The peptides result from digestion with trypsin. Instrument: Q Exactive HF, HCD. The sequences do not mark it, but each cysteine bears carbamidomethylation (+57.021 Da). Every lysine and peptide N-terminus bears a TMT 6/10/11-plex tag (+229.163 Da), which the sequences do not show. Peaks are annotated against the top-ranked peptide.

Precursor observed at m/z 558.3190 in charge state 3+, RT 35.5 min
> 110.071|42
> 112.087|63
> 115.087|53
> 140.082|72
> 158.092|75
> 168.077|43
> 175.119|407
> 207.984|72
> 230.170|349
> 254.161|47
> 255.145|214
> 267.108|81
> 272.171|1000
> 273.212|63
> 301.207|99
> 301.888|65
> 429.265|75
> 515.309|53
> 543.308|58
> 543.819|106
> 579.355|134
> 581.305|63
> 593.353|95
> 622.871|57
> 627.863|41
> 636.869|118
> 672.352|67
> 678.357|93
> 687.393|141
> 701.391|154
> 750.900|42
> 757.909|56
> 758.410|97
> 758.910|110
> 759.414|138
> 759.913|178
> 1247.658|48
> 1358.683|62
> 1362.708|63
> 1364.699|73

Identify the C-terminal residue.
That is arginine (R).

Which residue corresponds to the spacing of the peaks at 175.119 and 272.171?
With a residue mass of 97.053, proline (P) matches the gap of 97.052.

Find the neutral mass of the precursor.
1671.935 Da, i.e. (m/z − 1.00728) × 3.

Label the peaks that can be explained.
112.087 immonium R-NH3, 158.092 y1-NH3, 175.119 y1, 230.170 intact tag, 254.161 y2-H2O, 255.145 y2-NH3, 272.171 y2, 273.212 a1, 301.207 b1, 429.265 b2, 515.309 b5^2+, 543.308 b3, 543.819 b6^2+, 593.353 b7^2+, 627.863 b8-H2O^2+, 636.869 b8^2+, 672.352 b4, 678.357 y10-NH3^2+, 701.391 b9^2+

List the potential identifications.
AQNEKGVSEPR 99%

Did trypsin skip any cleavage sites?
Cleavage did not occur after K5; the total is 1.

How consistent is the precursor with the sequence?
Theoretical m/z = 558.3176, thus error = +2.5 ppm.

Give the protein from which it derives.
Titin (Ttn, A2ASS6), residues 31500 to 31510.

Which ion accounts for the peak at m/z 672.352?
m/z 672.352 is assigned as b4, that is, the first 4 residues (AQNE), charge 1+.